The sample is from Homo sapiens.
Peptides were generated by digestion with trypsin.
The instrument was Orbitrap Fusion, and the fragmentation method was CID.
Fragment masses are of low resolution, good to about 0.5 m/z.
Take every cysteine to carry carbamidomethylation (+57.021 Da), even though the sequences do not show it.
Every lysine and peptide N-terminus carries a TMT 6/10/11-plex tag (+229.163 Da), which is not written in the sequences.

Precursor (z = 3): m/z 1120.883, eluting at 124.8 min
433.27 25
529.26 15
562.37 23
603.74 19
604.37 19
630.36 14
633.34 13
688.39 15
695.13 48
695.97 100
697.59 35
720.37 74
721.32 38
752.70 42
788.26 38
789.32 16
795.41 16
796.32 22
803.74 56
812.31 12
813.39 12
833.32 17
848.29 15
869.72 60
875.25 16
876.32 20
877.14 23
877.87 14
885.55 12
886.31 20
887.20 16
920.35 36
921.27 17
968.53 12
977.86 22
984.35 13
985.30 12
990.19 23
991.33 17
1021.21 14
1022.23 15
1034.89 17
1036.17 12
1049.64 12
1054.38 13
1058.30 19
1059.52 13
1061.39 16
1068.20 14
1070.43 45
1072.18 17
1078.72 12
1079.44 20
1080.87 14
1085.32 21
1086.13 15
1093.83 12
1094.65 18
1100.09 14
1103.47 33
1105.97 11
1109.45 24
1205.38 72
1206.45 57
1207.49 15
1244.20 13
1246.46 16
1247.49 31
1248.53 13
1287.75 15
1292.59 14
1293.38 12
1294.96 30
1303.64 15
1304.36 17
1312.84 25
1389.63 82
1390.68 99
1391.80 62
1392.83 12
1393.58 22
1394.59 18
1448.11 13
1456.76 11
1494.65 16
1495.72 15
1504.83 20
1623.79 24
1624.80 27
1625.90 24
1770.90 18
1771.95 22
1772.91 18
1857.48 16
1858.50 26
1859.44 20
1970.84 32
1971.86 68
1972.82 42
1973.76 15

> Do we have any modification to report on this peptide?
Yes, the peptide bears oxidation on M10.

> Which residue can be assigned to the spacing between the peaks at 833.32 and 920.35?
The gap equals 87.03 and corresponds to serine (S), which has a residue mass of 87.03.

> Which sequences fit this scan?
LWTSASDQQM(ox)TEFSNPSPSTSISAEGK
How sure: near certain

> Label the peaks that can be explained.
1389.63 y12; 720.37 y5; 1205.38 y10; 1971.86 b15; 869.72 y15++; 1206.45 y10 13C; 752.70 y13++; 1972.82 b15 13C; 788.26 b5; 721.32 y5 13C; 920.35 y7; 1624.80 b12 13C; 433.27 y2; 1623.79 b12; 990.19 b7; 562.37 y3; 1771.95 b13 13C; 1393.58 b10; 796.32 y14++; 1058.30 y18++; 1770.90 b13; 1394.59 b10 13C; 1034.89 b16++; 991.33 b7 13C; 921.27 y7 13C; 833.32 y6; 789.32 b5 13C; 1494.65 b11; 1246.46 b9; 875.25 b6; 529.26 b2; 1495.72 b11 13C; 630.36 b3; 1292.59 y11; 633.34 y4; 984.35 y17++; 1078.72 b17++

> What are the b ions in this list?
b2, b3, b5, b6, b7, b9, b10, b11, b12, b13, b15, b16 and b17.